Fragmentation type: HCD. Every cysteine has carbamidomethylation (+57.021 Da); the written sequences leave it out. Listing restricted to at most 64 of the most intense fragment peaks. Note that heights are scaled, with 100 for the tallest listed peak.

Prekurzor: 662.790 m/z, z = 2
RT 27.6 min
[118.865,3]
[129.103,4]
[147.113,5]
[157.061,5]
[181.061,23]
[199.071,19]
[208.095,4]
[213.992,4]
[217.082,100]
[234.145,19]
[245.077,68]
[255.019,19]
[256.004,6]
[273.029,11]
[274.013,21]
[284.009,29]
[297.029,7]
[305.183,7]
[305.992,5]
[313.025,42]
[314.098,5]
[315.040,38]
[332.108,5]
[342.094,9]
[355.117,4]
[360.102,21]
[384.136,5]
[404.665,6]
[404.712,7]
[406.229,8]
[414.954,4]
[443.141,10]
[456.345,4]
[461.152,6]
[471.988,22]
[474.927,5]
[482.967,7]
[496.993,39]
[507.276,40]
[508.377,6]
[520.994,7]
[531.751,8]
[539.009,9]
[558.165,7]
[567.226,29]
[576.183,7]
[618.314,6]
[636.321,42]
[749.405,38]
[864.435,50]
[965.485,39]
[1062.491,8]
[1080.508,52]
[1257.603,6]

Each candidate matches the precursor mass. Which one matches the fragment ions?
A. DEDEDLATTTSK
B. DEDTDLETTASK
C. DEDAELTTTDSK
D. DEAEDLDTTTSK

The answer is B. The matched b and y ions number 6 for A, 14 for B, 6 for C and 4 for D.

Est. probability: 0.99
Annotation: 129.103 y1-H2O; 147.113 y1; 217.082 a2; 234.145 y2; 245.077 b2; 305.183 y3; 332.108 a3; 342.094 b3-H2O; 360.102 b3; 406.229 y4; 443.141 b4-H2O; 461.152 b4; 507.276 y5; 531.751 y10-H2O²⁺; 558.165 b5-H2O; 576.183 b5; 618.314 y6-H2O; 636.321 y6; 749.405 y7; 864.435 y8; 965.485 y9; 1062.491 y10-H2O; 1080.508 y10